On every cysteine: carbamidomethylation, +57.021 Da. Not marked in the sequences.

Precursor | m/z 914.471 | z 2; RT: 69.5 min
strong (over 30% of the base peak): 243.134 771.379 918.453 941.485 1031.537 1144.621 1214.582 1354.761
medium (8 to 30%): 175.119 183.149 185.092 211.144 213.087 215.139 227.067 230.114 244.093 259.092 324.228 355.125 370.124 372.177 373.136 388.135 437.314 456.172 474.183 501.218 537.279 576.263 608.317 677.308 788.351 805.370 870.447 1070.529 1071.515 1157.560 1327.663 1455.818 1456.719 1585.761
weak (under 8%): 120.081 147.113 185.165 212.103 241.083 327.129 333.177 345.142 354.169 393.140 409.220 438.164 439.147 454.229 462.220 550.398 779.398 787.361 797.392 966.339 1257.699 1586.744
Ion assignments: y1 = 147.11, y3 = 333.18, y4 = 462.22, y5 = 576.26, y6 = 677.31, y7 = 805.37, y8 = 918.45, y9 = 1031.54, y10 = 1144.62, y11 = 1257.70, y12 = 1354.76, y13 = 1455.82, b3 = 373.14, b4 = 474.18, y7-H2O = 787.36, b2-H2O = 227.07, b3-H2O = 355.13, b4-H2O = 456.17, b7-H2O = 779.40, a3 = 345.14, internal PLI = 324.23, internal PLII = 437.31, internal PLIII = 550.40
Match: EDQTPLIIIQTNEGEK, 0.99
Mods: none | Theoretical neutral mass: 1826.9262 Da | Matched intensity: 42% | Bond coverage: 12 of 15 | From protein: Protein disulfide-isomerase (A0A3Q7GX88) | Position in protein: 322-337 | Species: Solanum lycopersicum | Residues the ladder does not order: E1-Q3, G14-E15

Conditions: Biological source: Solanum lycopersicum. Digest: trypsin. Source instrument: Q Exactive.